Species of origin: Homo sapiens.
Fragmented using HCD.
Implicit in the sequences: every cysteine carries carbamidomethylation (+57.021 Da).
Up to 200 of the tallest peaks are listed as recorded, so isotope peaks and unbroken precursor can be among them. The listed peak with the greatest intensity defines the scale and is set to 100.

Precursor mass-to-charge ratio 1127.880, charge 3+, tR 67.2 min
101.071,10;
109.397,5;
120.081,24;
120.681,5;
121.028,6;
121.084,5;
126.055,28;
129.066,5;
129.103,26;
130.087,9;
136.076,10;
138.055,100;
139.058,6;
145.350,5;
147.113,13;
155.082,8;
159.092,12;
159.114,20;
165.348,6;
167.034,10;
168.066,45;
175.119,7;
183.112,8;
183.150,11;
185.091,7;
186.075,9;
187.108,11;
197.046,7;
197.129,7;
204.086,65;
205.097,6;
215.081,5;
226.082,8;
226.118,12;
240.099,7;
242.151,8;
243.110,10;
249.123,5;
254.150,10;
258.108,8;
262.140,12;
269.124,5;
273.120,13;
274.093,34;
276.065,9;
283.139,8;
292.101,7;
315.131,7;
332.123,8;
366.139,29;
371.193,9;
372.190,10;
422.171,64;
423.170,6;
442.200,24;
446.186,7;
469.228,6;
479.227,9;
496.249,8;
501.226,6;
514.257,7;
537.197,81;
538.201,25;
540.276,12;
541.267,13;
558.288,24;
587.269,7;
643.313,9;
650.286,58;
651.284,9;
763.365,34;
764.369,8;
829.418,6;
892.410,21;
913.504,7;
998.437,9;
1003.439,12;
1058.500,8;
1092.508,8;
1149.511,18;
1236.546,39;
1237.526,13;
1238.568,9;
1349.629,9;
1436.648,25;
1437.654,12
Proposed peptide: SVTGNVEGQWFLNQGTLLSLSEQELLDCDK as its M+1 isotope
How sure: 0.50
Other contenders: SVTGNVEGQWFLN[+0.9840]QGTLLSLSEQELLDCDK, probability 0.20; SVTGNVEGQWFLNQ[+0.9840]GTLLSLSEQELLDCDK, probability 0.15
Taxon: Homo sapiens; Precursor neutral mass: 3380.618 Da (M+1 peak)
Fragment annotation, taking the likeliest candidate: 147.113 [y1]; 262.140 [y2]; 422.171 [y3]; 537.197 [y4]; 650.286 [y5]; 763.365 [y6]; 892.410 [y7]; 1149.511 [y9]; 1236.546 [y10]; 1349.629 [y11]; 1436.648 [y12]; 187.108 [b2]; 558.288 [b6]; 1058.500 [b10]; 129.103 [y1-H2O]; 130.087 [y1-NH3]; 1003.439 [y8-NH3]; 540.276 [b6-H2O]; 541.267 [b6-NH3]; 159.114 [a2]; 240.099 [int(EQ-H2O)]; 243.110 [int(NQ)]; 258.108 [int(EQ)]; 273.120 [int(TGN)]; 276.065 [int(DC)]; 315.131 [int(EGQ)]; 371.193 [int(QEL)]; 372.190 [int(VTGN)]; 101.071 [imm Q]; 120.081 [imm F]; 159.092 [imm W]; 121.084 [imm F iso1]; 538.201 [y4 iso1]; 651.284 [y5 iso1]; 764.369 [y6 iso1]; 1437.654 [y12 iso1]